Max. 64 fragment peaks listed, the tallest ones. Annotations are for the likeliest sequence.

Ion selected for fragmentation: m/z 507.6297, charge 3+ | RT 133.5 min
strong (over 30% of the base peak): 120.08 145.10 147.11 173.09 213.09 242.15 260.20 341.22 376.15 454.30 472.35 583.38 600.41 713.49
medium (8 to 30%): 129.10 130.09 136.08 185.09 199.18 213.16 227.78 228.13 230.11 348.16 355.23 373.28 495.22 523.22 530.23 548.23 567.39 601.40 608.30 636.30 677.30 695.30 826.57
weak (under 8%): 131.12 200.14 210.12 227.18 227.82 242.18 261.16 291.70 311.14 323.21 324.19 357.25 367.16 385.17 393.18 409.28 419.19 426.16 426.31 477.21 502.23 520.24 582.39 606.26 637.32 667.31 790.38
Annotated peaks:
y1 +K 147.11
y2 +L 260.20
y3 +L 373.28
y4 +V 472.35
y5 +Q 600.41
y6 +L 713.49
y6++ 357.25
y7 +L 826.57
b2 +TA 173.09
b4 +PD 385.17
b5 +Y 548.23
b6 +F 695.30
y1-H2O 129.10
y1-NH3 130.09
y5-NH3 583.38
b4-H2O 367.16
b5-H2O 530.23
b6-H2O 677.30
b7-H2O 790.38
a2 145.10
a3 242.15
a5 520.24
a6 667.31
int(PD-CO) 185.09
int(LL-CO) 199.18
int(QV-CO) 200.14
int(PD) 213.09
int(VL) 213.16
int(LL) 227.18
int(QV) 228.13
int(FL) 261.16
int(YF) 311.14
int(LQV) 341.22
int(LLQ) 355.23
int(PDY) 376.15
int(DYF) 426.16
int(LLQV) 454.30
int(PDYF) 523.22
int(PDYFL) 636.30
imm(F) 120.08
imm(Y) 136.08
Matches:
  TAPDYFLLQVLLK [high]
Mods: none; Formula: C74H117N15O19; Theoretical neutral mass: 1519.8650 Da; From protein: SUMO-activating enzyme subunit 1 (Sae1, Q9R1T2); Taxon: Mus musculus; Measured neutral mass: 1519.867 Da; Order not fixed by the main ion series: T1-A2, P3-D4

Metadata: The sample analysed here came from Mus musculus. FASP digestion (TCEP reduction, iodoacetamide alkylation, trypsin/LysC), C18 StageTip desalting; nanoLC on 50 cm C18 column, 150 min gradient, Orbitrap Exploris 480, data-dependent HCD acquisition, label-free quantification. The digesting enzyme was trypsin. These are HCD spectra acquired on Orbitrap Exploris 480.